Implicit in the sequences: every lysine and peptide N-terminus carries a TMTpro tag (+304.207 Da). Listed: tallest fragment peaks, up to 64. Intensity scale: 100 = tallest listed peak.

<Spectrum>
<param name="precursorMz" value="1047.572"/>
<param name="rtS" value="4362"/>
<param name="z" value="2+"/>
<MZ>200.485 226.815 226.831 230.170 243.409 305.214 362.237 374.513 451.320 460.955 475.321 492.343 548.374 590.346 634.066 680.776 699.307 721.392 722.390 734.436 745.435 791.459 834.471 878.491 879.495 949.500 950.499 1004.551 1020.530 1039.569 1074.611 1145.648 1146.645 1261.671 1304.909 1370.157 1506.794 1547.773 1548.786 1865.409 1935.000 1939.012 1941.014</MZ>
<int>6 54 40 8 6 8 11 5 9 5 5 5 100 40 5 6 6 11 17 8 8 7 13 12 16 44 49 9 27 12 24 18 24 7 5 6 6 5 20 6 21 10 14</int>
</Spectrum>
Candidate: GIDMLDAPVSGGEPK
Confidence: firm, 99%
Runners-up: none
Modifications: only the fixed ones; Calculated monoisotopic mass: 2093.1324 Da; Backbone bonds with an ion: 12 of 14; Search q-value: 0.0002; Observed mass: 2093.129 Da; Order not fixed by the main ion series: P8-V9, G12-E13
Labelled peaks:
451.320 y1+
548.374 y2+
734.436 y4+
791.459 y5+
878.491 y6+
1074.611 y8+
1145.648 y9+
362.237 b1+
475.321 b2+
590.346 b3+
721.392 b4+
834.471 b5+
949.500 b6+
1020.530 b7+
305.214 cleaved tag
950.499 b6+ M+1
1146.645 y9+ M+1

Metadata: Enzymatic digestion was performed using trypsin. These spectra were measured on Orbitrap Fusion Lumos.